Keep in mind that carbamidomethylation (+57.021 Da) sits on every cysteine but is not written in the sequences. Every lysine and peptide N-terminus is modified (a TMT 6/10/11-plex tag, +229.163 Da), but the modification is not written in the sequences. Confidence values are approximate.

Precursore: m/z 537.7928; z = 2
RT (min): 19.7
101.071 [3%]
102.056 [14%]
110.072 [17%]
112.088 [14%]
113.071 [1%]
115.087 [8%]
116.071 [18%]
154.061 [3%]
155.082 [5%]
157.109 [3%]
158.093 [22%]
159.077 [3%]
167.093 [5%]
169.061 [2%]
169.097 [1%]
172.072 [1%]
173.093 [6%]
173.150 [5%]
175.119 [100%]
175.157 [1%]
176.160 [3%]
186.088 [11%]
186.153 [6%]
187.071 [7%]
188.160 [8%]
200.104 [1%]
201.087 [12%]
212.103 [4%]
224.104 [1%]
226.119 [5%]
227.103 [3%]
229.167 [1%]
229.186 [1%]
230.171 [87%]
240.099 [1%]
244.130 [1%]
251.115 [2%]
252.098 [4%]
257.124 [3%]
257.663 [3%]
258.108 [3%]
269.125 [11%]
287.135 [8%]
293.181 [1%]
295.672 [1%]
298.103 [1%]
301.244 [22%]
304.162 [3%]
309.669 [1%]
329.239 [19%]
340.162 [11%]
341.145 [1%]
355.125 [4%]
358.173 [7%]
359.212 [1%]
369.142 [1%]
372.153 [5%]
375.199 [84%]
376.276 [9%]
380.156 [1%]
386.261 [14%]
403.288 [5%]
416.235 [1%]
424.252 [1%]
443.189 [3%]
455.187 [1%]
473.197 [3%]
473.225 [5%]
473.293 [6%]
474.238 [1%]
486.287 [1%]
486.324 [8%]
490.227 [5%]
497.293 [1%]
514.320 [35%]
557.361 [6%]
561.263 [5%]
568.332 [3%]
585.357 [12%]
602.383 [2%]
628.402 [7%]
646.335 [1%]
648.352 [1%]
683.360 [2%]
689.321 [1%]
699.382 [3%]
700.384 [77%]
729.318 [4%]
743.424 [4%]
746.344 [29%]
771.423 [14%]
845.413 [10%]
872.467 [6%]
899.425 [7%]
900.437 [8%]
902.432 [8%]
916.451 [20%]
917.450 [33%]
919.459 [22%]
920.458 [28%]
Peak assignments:
| m/z | ion |
|---|---|
| 175.119 | y(1) +R |
| 304.162 | y(2) +E |
| 375.199 | y(3) +A |
| 490.227 | y(4) +D |
| 561.263 | y(5) +A |
| 689.321 | y(6) +Q |
| 746.344 | y(7) +G |
| 329.239 | b(1) +V |
| 386.261 | b(2) +G |
| 514.320 | b(3) +Q |
| 585.357 | b(4) +A |
| 700.384 | b(5) +D |
| 771.423 | b(6) +A |
| 157.109 | y(1)-H2O |
| 158.093 | y(1)-NH3 |
| 287.135 | y(2)-NH3 |
| 358.173 | y(3)-NH3 |
| 473.197 | y(4)-NH3 |
| 729.318 | y(7)-NH3 |
| 497.293 | b(3)-NH3 |
| 568.332 | b(4)-NH3 |
| 683.360 | b(5)-NH3 |
| 301.244 | a(1) |
| 486.324 | a(3) |
| 557.361 | a(4) |
| 743.424 | a(6) |
| 159.077 | int. AD-CO |
| 173.093 | int. AE-CO |
| 186.088 | int. GQ |
| 187.071 | int. AD |
| 200.104 | int. QA |
| 201.087 | int. AE |
| 257.124 | int. GQA |
| 258.108 | int. ADA |
| 372.153 | int. GQAD |
| 101.071 | imm(Q) |
| 102.056 | imm(E) |
| 112.088 | imm(R-NH3) |
| 230.171 | tag ion |
Peptide candidates: {"VGQADAER": "99%"}
Modified residues: only the fixed ones | Molecular formula: C41[13C]4H76N13[15N]O16 | Monoisotopic mass: 1073.5668 Da | Mass error: +3.9 ppm | Matched intensity: 66% | Cleavages seen: 7 of 7 | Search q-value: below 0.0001 | Protein's organism: Mus musculus | Measured neutral mass: 1073.571 Da

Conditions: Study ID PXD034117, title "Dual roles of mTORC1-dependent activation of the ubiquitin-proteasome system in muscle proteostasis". Organism: Mus musculus. The sample: material: skeletal muscle. Digestion of the proteins employed trypsin. The instrument in this experiment was Q Exactive HF.